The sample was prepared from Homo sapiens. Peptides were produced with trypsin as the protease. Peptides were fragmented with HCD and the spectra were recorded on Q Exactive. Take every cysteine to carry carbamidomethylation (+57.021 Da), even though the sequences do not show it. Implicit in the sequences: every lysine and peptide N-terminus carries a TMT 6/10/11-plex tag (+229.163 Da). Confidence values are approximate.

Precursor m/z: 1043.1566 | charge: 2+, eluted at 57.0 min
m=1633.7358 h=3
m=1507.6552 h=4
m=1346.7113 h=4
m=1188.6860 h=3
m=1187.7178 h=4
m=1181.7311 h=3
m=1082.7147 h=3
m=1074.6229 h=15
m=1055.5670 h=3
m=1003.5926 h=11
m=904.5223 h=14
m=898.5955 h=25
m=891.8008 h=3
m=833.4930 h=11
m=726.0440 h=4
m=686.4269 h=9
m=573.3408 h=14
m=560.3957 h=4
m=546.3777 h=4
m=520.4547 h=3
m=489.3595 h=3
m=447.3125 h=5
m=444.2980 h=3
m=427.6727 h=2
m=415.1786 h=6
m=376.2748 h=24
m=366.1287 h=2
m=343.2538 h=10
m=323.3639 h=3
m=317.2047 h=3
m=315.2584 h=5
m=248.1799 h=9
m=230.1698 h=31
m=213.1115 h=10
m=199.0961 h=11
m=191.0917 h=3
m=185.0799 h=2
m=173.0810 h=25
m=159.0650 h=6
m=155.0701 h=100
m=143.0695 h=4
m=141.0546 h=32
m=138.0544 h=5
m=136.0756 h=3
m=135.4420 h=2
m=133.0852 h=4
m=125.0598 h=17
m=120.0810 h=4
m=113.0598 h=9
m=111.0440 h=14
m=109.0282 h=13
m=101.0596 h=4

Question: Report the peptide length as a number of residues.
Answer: 15 amino acid residues.

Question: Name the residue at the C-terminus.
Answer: Lysine [K].

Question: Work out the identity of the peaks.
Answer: 120.08 = immonium F | 230.17 = tag ion | 315.26 = a1 | 343.25 = b1 | 376.27 = y1 | 444.30 = b2 | 447.31 = y2 | 560.40 = y3 | 573.34 = b3 | 686.43 = b4 | 833.49 = b5 | 898.60 = y6 | 904.52 = b6 | 1003.59 = b7 | 1074.62 = b8 | 1082.71 = y8 | 1187.72 = b9

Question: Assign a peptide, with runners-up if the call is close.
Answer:
  ITELFAVALPQLLAK (prob. 99%)

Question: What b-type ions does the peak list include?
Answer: b1, b2, b3, b4, b5, b6, b7, b8 and b9.

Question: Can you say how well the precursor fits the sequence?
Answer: Taking 1043.1580 as the calculated m/z, the error equals -1.4 ppm.